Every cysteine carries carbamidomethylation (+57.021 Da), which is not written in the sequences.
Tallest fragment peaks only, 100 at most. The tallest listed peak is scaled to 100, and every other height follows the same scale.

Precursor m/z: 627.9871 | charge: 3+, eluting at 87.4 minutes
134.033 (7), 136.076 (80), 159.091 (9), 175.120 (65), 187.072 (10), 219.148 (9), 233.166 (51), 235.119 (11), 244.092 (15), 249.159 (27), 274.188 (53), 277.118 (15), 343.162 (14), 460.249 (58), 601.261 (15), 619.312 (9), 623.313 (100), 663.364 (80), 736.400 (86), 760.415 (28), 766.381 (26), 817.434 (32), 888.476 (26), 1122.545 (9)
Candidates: {"VDAPHVFPMAGPPMFLR": "90%"}
Modified residues: none
Molecular formula: C88H132N22O20S2
Intensity explained: 33%
Bonds covered: 7 of 16
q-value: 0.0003
Order taken from the database: V1-V6, P8-M9, P13-L16
Fragment matches: 175.120: y1+ +R | 663.364: y5+ | 760.415: y6+ +P | 817.434: y7+ +G | 888.476: y8+ +A | 619.312: b6+ | 766.381: b7+ +F | 1122.545: b11+

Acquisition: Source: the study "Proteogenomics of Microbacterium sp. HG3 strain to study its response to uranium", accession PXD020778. The material is from Microbacterium sp. The sample: strain: HG3. Peptides were produced with trypsin as the protease. Source instrument: Q Exactive HF.